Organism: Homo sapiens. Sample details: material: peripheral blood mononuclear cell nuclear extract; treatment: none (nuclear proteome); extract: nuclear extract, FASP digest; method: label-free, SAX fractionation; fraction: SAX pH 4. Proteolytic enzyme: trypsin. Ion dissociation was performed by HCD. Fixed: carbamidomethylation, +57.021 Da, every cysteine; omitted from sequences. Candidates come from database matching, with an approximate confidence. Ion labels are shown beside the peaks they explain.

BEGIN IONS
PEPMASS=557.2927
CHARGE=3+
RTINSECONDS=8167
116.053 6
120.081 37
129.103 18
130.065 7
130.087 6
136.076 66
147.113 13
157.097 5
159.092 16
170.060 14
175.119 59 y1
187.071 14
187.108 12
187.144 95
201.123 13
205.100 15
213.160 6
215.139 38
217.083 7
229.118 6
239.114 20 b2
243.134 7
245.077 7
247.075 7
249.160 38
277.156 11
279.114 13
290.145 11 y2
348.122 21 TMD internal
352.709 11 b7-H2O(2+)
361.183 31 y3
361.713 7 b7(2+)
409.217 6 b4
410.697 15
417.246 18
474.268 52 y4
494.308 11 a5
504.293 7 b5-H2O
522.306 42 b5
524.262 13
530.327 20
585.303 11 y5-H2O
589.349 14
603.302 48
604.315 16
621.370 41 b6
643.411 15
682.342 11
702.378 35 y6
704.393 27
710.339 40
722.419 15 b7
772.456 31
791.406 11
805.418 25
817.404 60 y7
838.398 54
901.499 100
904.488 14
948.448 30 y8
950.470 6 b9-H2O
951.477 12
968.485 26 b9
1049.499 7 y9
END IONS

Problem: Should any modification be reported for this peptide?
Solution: The answer is no.

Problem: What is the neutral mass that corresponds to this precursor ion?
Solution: That works out to 1668.856 Da: (m/z − 1.00728) × 3.

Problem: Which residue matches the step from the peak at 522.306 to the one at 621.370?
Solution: A difference of 99.064 is observed; it matches valine (V), residue mass 99.068.

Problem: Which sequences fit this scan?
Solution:
#1 HTLGLVTMDVELADR [confident]

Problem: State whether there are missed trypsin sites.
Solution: There are none.

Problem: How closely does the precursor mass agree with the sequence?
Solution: The computed m/z is 557.2908; the error is therefore +3.4 ppm.

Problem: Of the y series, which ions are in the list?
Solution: y1, y2, y3, y4, y6, y7, y8 and y9.

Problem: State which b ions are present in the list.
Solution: b2, b4, b5, b6, b7 and b9.